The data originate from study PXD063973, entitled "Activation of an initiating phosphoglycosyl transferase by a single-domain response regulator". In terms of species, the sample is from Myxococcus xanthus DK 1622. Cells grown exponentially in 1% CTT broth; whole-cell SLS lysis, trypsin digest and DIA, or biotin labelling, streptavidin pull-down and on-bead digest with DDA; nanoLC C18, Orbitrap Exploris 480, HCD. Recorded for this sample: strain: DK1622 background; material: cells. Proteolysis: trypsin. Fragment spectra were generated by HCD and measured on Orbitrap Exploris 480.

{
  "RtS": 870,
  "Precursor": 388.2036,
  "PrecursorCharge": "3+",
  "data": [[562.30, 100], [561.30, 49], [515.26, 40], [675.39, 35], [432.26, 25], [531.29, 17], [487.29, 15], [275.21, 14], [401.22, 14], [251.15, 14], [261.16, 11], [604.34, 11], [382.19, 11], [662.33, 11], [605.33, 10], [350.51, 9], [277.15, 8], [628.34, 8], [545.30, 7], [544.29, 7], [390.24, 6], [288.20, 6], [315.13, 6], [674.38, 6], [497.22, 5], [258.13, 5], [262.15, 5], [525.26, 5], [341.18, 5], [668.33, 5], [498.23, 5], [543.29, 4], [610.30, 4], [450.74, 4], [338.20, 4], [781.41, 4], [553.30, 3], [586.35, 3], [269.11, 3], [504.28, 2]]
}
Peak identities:
251.15 → b2
275.21 → y2
277.15 → y4(2+)
350.51 → y8(3+)
382.19 → b3
390.24 → y3
525.26 → y8(2+)
553.30 → y4
610.30 → b5
668.33 → y5
781.41 → y6
Possible sequences:
1. LHMLDYDKK - 90%
Mods: none
Chemical formula: C52H83N13O15S
Matched intensity: 16%
Bonds covered: 7 of 8
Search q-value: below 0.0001
Neutral mass: 1161.589 Da